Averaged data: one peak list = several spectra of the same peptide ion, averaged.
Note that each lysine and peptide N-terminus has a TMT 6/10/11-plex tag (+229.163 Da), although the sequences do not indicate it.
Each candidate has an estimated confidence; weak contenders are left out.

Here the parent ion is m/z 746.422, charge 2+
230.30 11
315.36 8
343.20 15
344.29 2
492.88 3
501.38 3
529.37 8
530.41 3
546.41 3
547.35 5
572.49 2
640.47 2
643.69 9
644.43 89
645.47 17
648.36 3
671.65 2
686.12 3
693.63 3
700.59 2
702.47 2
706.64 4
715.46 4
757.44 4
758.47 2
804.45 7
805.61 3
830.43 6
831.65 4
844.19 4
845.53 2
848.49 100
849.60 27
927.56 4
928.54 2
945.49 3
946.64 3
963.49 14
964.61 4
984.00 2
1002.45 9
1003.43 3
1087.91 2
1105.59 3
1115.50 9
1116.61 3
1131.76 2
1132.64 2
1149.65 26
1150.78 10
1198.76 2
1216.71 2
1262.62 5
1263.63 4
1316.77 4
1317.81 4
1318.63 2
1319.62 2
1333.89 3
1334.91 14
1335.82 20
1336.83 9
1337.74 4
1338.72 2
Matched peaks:
a1: 315.36
b1: 343.20
a2: 501.38
y5: 547.35
b3: 644.43
b3 isotope: 645.47
y6: 648.36
b4: 757.44
b4 isotope: 758.47
y8-H2O: 830.43
y8: 848.49
y8 isotope: 849.60
b6-H2O: 927.56
b6-H2O isotope: 928.54
y9: 963.49
y9 isotope: 964.61
b7: 1002.45
b7 isotope: 1003.43
b8: 1115.50
b8 isotope: 1116.61
y10: 1149.65
y10 isotope: 1150.78
b9-H2O: 1198.76
b9: 1216.71
Candidate: LWDLSTGLTTR
Est. probability: 99%
Chemical formula: C64[13C]4H111N16[15N]O20 | Monoisotopic mass: 1490.8296 Da | Matched intensity: 69% | Bond coverage: 9 of 10 | Stretches of unproven order: T10-R11

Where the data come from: The sample was prepared from Zea mays. Fragmentation was carried out by CID. Fragments were measured at unit resolution, so match them within 0.5 m/z.